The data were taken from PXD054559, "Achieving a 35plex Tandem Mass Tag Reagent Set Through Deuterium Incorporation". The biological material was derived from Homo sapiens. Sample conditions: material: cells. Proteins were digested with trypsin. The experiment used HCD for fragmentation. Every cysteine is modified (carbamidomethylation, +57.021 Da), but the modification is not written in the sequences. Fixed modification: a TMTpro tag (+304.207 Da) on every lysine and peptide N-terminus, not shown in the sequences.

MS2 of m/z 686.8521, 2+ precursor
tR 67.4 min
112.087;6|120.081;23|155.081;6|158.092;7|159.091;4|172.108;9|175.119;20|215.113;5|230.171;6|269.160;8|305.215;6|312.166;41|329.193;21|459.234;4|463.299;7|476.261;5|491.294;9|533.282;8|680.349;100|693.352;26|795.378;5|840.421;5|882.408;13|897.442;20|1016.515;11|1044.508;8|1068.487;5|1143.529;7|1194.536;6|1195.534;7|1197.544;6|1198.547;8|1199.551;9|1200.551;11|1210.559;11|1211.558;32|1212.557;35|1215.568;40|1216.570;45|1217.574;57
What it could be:
  WSDFGFPGR [high]
Chemical formula: C59[13C]7H90N14[15N]2O16 | Intensity explained: 54% | Backbone bonds with an ion: 7 of 8 | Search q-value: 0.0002
Ion assignments:
ion	m/z
imm R-NH3	112.087
imm F	120.081
internal PG	155.081
y1-NH3	158.092
imm W	159.091
y1	175.119
y2-NH3	215.113
cleaved tag	305.215
y3-NH3	312.166
y3	329.193
y4-NH3	459.234
a1	463.299
y4	476.261
b1	491.294
y5	533.282
y6	680.349
b3	693.352
y7	795.378
b4	840.421
y8	882.408
b5	897.442
a6	1016.515
b6	1044.508